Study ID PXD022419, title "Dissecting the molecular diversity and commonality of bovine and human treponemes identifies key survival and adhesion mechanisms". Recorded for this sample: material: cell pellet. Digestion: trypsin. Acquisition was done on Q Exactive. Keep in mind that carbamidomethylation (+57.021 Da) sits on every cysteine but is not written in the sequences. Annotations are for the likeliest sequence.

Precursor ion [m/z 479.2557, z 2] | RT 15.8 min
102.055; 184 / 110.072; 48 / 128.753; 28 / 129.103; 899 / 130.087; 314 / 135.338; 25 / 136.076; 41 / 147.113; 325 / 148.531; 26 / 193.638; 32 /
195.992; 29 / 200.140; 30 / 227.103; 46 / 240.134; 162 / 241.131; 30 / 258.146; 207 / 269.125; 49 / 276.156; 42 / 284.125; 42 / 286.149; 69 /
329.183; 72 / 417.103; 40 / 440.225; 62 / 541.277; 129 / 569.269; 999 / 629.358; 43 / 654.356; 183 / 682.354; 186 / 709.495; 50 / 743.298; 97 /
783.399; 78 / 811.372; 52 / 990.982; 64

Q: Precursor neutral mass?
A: Taking the proton mass 1.00728 off the m/z and then multiplying by 2 gives 956.497 Da.

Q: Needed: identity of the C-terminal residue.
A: Residue: lysine (K).

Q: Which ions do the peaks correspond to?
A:
ion	m/z
immonium E	102.055
y1-H2O	129.103
y1-NH3	130.087
y1	147.113
EP internal	227.103
y2-H2O	258.146
b2-NH3	269.125
y2	276.156
EPG internal	284.125
b2	286.149
b4	440.225
a5	541.277
b5	569.269
a6	654.356
b6	682.354

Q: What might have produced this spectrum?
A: REPGEIEK, 98%

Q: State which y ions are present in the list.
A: y1 and y2.

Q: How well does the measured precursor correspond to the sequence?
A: The computed m/z is 479.2536; the error is therefore +4.3 ppm.